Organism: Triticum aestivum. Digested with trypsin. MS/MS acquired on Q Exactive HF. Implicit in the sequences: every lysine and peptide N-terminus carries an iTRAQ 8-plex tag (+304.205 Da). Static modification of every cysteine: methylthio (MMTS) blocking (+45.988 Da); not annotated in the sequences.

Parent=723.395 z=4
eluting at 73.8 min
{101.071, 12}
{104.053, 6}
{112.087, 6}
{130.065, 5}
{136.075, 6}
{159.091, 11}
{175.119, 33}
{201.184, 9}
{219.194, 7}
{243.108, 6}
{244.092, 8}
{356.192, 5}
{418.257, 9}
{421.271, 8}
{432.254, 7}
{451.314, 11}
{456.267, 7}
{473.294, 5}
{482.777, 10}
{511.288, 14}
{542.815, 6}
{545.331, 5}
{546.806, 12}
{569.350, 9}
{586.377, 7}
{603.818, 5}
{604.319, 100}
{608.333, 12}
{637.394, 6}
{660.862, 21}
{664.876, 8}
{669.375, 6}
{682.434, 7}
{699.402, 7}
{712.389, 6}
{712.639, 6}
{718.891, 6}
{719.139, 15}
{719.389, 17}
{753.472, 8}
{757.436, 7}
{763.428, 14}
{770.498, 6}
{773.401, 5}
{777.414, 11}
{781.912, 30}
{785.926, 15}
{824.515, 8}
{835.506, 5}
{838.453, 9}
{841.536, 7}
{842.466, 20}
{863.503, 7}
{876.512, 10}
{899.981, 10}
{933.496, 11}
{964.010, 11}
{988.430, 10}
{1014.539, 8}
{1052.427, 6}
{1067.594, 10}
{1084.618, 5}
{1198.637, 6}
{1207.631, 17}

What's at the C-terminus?
R, that is, arginine.

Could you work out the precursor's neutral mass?
Taking the proton mass 1.00728 off the m/z and then multiplying by 4 gives 2889.551 Da.

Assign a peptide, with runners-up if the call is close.
#1 RTPGFTGADLQNLMNEAAILAARR | 0.99

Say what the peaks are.
101.071 [imm. Q]; 104.053 [imm. M]; 112.087 [imm. R-NH3]; 175.119 [y1]; 243.108 [int. QN]; 244.092 [int. NE]; 356.192 [int. LQN]; 421.271 [y8++]; 432.254 [b5++]; 456.267 [y4-NH3]; 473.294 [y4]; 482.777 [b6++]; 511.288 [b7++]; 542.815 [y10++]; 545.331 [b2-NH3]; 546.806 [b8++]; 569.350 [y5-NH3]; 586.377 [y5]; 604.319 [b9++]; 608.333 [y11++]; 660.862 [b10++]; 664.876 [y12++]; 682.434 [y6-NH3]; 699.402 [b4-NH3]; 718.891 [prec-H2O++++]; 719.139 [prec-NH3++++]; 719.389 [prec-NH3++++ isotope]; 753.472 [y7-NH3]; 770.498 [y7]; 773.401 [b12-NH3++]; 777.414 [y14-NH3++]; 781.912 [b12++]; 785.926 [y14++]; 824.515 [y8-NH3]; 835.506 [a5]; 838.453 [b13++]; 841.536 [y8]; 842.466 [y15++]; 863.503 [b5]; 899.981 [y16++]; 964.010 [y18++]; 1014.539 [y19++]; 1067.594 [y10-NH3]; 1084.618 [y10]; 1198.637 [y11-NH3]; 1207.631 [b9]